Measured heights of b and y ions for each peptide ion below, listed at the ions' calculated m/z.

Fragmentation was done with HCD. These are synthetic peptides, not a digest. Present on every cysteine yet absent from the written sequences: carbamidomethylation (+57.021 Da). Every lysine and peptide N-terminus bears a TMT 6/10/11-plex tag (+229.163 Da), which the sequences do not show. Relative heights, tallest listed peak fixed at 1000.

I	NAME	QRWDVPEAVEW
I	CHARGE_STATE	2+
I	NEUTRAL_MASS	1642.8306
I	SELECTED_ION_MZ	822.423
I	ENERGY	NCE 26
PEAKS
205.097 / 60 <y1>
334.140 / 30 <y2>
358.229 / 10 <b1>
433.208 / 10 <y3>
457.756 / 40 <b5^2>
506.282 / 10 <b6^2>
514.330 / 20 <b2>
570.804 / 150 <b7^2>
606.322 / 320 <b8^2>
655.856 / 430 <b9^2>
720.378 / 1000 <b10^2>
730.341 / 150 <y6>
815.436 / 330 <b4>
829.409 / 120 <y7>
914.505 / 250 <b5>
1140.600 / 70 <b7>
1211.637 / 130 <b8>
1286.616 / 20 <y10>
1310.705 / 200 <b9>
1439.748 / 90 <b10>

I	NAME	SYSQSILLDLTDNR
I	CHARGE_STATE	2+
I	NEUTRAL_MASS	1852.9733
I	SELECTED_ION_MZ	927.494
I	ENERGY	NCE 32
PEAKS
175.119 / 130 <y1>
289.162 / 1000 <y2>
317.202 / 200 <b1>
404.189 / 40 <y3>
480.266 / 130 <b2>
567.298 / 100 <b3>
618.321 / 620 <y5>
695.356 / 130 <b4>
733.348 / 80 <y6>
782.388 / 180 <b5>
846.432 / 80 <y7>
895.472 / 250 <b6>
959.516 / 100 <y8>
1008.556 / 200 <b7>
1072.600 / 40 <y9>
1121.640 / 100 <b8>
1159.632 / 70 <y10>
1236.667 / 290 <b9>
1287.690 / 40 <y11>
1349.751 / 40 <b10>
1374.722 / 60 <y12>
1450.799 / 20 <b11>
1537.786 / 50 <y13>
1565.826 / 130 <b12>

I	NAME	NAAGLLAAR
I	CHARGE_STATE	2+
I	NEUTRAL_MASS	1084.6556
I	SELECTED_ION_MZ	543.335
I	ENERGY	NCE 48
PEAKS
175.119 / 810 <y1>
246.156 / 80 <y2>
317.193 / 80 <y3>
430.277 / 50 <y4>
486.287 / 210 <b3>
543.309 / 1000 <b4>
600.383 / 60 <y6>
656.393 / 610 <b5>
769.477 / 180 <b6>
840.514 / 50 <b7>

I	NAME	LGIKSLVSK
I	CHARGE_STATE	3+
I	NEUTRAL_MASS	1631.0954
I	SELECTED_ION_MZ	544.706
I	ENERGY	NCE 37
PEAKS
343.254 / 419 <b1>
376.276 / 290 <y1>
400.276 / 226 <b2>
435.812 / 258 <b4^2>
463.308 / 709 <y2>
479.328 / 355 <b5^2>
513.360 / 194 <b3>
535.871 / 613 <b6^2>
560.379 / 290 <y6^2>
562.376 / 613 <y3>
585.405 / 581 <b7^2>
616.921 / 129 <y7^2>
628.921 / 226 <b8^2>
645.431 / 1000 <y8^2>
675.460 / 258 <y4>
762.492 / 387 <y5>

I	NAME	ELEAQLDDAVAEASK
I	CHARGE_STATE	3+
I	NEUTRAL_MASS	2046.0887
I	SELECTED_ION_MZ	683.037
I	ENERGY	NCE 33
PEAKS
359.213 / 60 <b1>
376.276 / 560 <y1>
463.308 / 720 <y2>
472.297 / 70 <b2>
534.345 / 550 <y3>
601.339 / 410 <b3>
663.387 / 500 <y4>
672.377 / 320 <b4>
734.425 / 780 <y5>
800.435 / 1000 <b5>
833.493 / 210 <y6>
913.519 / 110 <b6>
1028.546 / 60 <b7>
1143.573 / 260 <b8>
1214.610 / 340 <b9>

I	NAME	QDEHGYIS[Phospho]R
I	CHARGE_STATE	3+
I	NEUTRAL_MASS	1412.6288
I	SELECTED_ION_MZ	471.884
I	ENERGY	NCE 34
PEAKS
175.119 / 110 <y1>
358.229 / 100 <b1>
370.182 / 400 <b4^2>
398.693 / 230 <b5^2>
473.256 / 1000 <b2>
480.225 / 40 <b6^2>
602.298 / 880 <b3>
739.357 / 10 <b4>

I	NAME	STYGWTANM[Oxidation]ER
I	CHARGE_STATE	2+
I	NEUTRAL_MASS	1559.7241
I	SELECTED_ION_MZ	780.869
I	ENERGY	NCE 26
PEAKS
175.119 / 1000 <y1>
304.162 / 182 <y2>
317.202 / 727 <b1>
418.250 / 636 <b2>
565.240 / 91 <y4>
581.313 / 545 <b3>
636.277 / 182 <y5>
638.335 / 364 <b4>
737.325 / 273 <y6>
824.414 / 727 <b5>
923.404 / 182 <y7>
925.462 / 455 <b6>
980.425 / 545 <y8>
996.499 / 545 <b7>
1110.542 / 364 <b8>
1143.489 / 364 <y9>
1244.536 / 364 <y10>
1257.577 / 91 <b9>
1386.620 / 455 <b10>

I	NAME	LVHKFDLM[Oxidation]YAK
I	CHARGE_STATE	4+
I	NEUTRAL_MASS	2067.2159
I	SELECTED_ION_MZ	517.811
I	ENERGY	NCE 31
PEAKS
224.160 / 10 <y2^2>
290.194 / 80 <b3^2>
305.692 / 40 <y3^2>
312.885 / 90 <b4^3>
343.254 / 30 <b1>
361.908 / 50 <b5^3>
376.276 / 430 <y1>
379.209 / 70 <y4^2>
400.250 / 1000 <b6^3>
435.751 / 20 <y5^2>
437.944 / 490 <b7^3>
442.323 / 80 <b2>
447.313 / 580 <y2>
468.823 / 120 <b4^2>
486.956 / 690 <b8^3>
541.311 / 70 <b9^3>
542.358 / 50 <b5^2>
564.990 / 20 <b10^3>
579.382 / 20 <b3>
599.871 / 570 <b6^2>
610.376 / 630 <y3>
656.413 / 310 <b7^2>
729.931 / 220 <b8^2>
745.428 / 10 <y8^2>
757.412 / 80 <y4>
811.462 / 20 <b9^2>
870.496 / 20 <y5>
985.523 / 10 <y6>

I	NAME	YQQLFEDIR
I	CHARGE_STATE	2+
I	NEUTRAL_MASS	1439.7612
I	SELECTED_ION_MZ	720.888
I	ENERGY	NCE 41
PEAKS
175.119 / 380 <y1>
288.203 / 1000 <y2>
393.234 / 150 <b1>
403.230 / 40 <y3>
521.292 / 170 <b2>
649.351 / 250 <b3>
679.341 / 20 <y5>
762.435 / 120 <b4>
792.425 / 20 <y6>
909.503 / 40 <b5>
920.484 / 20 <y7>
1038.546 / 30 <b6>
1048.542 / 20 <y8>
1153.573 / 90 <b7>

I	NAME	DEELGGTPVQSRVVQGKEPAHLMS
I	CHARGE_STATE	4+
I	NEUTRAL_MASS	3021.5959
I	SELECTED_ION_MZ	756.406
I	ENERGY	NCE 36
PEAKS
237.090 / 32 <y2>
345.197 / 43 <b1>
350.174 / 21 <y3>
474.240 / 43 <b2>
487.233 / 43 <y4>
603.282 / 204 <b3>
655.323 / 21 <y6>
698.056 / 32 <y17^3>
716.366 / 97 <b4>
747.086 / 54 <b17^3>
749.889 / 21 <b12^2>
773.388 / 75 <b5>
790.101 / 258 <b18^3>
822.452 / 86 <b19^3>
830.409 / 194 <b6>
846.131 / 1000 <b20^3>
848.957 / 11 <b14^2>
884.490 / 21 <y14^2>
891.817 / 226 <b21^3>
912.986 / 11 <b15^2>
929.512 / 21 <b22^3>
931.457 / 140 <b7>
948.520 / 21 <y15^2>
998.054 / 11 <y16^2>
1046.580 / 54 <y17^2>
1154.126 / 11 <y20^2>

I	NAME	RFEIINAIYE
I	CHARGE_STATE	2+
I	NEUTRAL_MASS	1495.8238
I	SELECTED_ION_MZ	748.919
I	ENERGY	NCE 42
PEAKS
148.060 / 70 <y1>
311.124 / 150 <y2>
386.271 / 40 <b1>
444.779 / 180 <b5^2>
501.800 / 1000 <b6^2>
533.340 / 20 <b2>
537.319 / 180 <b7^2>
593.861 / 10 <b8^2>
662.382 / 230 <b3>
775.466 / 190 <b4>
888.550 / 120 <b5>
1002.593 / 480 <b6>
1073.630 / 230 <b7>
1186.715 / 30 <b8>

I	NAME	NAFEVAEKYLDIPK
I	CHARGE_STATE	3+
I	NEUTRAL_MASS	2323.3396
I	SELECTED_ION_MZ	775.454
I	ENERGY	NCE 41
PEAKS
344.213 / 250 <b1>
376.276 / 280 <y1>
415.250 / 220 <b2>
473.328 / 1000 <y2>
562.319 / 120 <b3>
586.413 / 270 <y3>
667.926 / 70 <y7^2>
674.387 / 120 <b8^2>
691.361 / 310 <b4>
701.440 / 90 <y4>
732.447 / 20 <y8^2>
755.919 / 90 <b9^2>
767.966 / 20 <y9^2>
790.430 / 170 <b5>
812.461 / 50 <b10^2>
814.524 / 60 <y5>
817.500 / 30 <y10^2>
861.467 / 140 <b6>
869.974 / 370 <b11^2>
926.516 / 30 <b12^2>
977.587 / 40 <y6>
990.509 / 90 <b7>

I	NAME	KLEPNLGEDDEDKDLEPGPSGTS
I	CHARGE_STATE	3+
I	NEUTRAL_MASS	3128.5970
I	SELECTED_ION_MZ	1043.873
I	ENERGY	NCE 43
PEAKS
106.050 / 30 <y1>
207.098 / 100 <y2>
264.119 / 20 <y3>
294.218 / 190 <b1^2>
350.760 / 150 <b2^2>
351.151 / 60 <y4>
415.281 / 700 <b3^2>
448.204 / 520 <y5>
463.807 / 150 <b4^2>
505.225 / 220 <y6>
520.829 / 580 <b5^2>
577.371 / 150 <b6^2>
587.428 / 1000 <b1>
602.278 / 610 <y7>
605.882 / 120 <b7^2>
670.403 / 70 <b8^2>
700.512 / 390 <b2>
727.916 / 70 <b9^2>
785.430 / 90 <b10^2>
829.555 / 770 <b3>
907.465 / 30 <b12^2>
1040.651 / 200 <b5>
1143.607 / 260 <b14^2>
1153.734 / 40 <b6>
1210.756 / 30 <b7>
1264.670 / 60 <b16^2>
1339.799 / 30 <b8>
1454.826 / 50 <b9>
1569.852 / 40 <b10>
1813.922 / 20 <b12>

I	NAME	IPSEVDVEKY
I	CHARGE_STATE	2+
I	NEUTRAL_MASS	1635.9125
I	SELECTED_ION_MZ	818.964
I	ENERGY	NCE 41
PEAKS
343.254 / 1000 <b1>
440.307 / 30 <b2>
527.339 / 50 <b3>
539.339 / 540 <y2>
599.314 / 60 <y8^2>
656.382 / 160 <b4>
668.382 / 380 <y3>
755.450 / 60 <b5>
767.450 / 450 <y4>
870.477 / 250 <b6>
882.477 / 280 <y5>
969.545 / 40 <b7>
981.545 / 120 <y6>
1098.588 / 60 <b8>
1110.588 / 60 <y7>
1197.620 / 110 <y8>
1294.673 / 490 <y9>